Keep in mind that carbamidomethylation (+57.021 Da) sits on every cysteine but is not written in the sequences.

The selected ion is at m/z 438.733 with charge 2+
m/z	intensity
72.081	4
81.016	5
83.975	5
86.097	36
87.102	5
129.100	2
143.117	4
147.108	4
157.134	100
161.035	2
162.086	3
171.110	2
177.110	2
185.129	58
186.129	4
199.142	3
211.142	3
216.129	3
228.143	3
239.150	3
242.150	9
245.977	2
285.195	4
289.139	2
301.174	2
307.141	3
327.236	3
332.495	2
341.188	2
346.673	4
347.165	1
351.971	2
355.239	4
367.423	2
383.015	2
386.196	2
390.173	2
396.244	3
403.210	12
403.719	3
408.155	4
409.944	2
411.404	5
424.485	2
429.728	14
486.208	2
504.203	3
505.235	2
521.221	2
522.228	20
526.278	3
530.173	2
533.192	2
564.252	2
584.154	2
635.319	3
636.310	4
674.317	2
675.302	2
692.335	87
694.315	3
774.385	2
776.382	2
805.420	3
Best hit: ALGINTCK
Chance of being right: 98%
PTMs: only the fixed ones | Formula: C36H65N11O12S | Monoisotopic mass: 875.4535 Da | Explained intensity: 74% | Cleavages seen: 5 of 7 | Protein: DUF2892 domain-containing protein (BM92_07075, M0J4C7) | Residues: 68-75 | Organism: Haloferax mediterranei | Order not shown by the fragments: N5-T6, C7-K8
Matched peaks: Imm-L/I 86.097; y1-18 129.100; a2 157.134; b2 185.129; b3 242.150; y2 307.141; a4 327.236; y6^2 346.673; b4 355.239; y7^2 403.210; p-18^2 429.728; y4 522.228; y5 635.319; y6-18 674.317; y6-17 675.302; y6 692.335; y7 805.420

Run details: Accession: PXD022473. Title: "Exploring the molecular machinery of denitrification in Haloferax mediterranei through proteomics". Sample species: Haloferax mediterranei ATCC 33500. The digestion used trypsin. The spectra were recorded with CID fragmentation.